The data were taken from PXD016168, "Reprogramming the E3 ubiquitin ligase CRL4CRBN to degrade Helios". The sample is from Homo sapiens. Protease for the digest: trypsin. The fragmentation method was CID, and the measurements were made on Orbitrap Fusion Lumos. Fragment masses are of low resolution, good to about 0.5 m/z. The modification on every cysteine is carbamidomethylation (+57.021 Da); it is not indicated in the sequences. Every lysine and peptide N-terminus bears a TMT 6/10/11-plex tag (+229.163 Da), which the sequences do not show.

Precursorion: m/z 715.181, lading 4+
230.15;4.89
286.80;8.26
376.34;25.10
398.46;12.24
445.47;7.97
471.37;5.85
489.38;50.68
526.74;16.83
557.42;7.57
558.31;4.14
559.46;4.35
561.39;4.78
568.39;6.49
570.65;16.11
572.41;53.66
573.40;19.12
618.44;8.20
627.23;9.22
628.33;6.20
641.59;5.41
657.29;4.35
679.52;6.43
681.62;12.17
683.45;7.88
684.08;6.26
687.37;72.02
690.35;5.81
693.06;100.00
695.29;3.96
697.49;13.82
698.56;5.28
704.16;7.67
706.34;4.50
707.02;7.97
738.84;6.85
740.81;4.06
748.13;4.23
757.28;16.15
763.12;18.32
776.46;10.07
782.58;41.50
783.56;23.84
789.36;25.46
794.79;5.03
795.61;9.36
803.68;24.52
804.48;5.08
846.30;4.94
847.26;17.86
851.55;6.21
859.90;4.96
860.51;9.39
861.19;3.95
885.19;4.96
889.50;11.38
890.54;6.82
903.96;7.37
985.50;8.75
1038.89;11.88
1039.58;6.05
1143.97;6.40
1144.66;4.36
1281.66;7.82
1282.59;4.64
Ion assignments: 376.34: y1; 572.41: y3; 286.80: y3²⁺; 782.58: y5; 570.65: y6²⁺; 627.23: y7²⁺; 789.36: y10²⁺; 846.30: y11²⁺; 985.50: y13²⁺; 618.44: b4; 776.46: b6; 889.50: b7; 1281.66: b10; 641.59: b10²⁺; 803.68: b13²⁺; 859.90: b14²⁺; 1038.89: b15²⁺; 687.37: b5-H2O; 526.74: y10³⁺ or b8²⁺; 573.40: y3+i; 783.56: y5+i; 890.54: b7+i; 1282.59: b10+i
Best match: ITSSSAIYDNPNLIKPIPVK (0.99)
Modifications: only the fixed ones; Molecular formula: C123[13C]12H224N27[15N]3O36; Matched intensity: 49%; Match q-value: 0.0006; Source protein: mRNA-decapping enzyme 1B (DCP1B, Q8IZD4); Position in protein: 184-203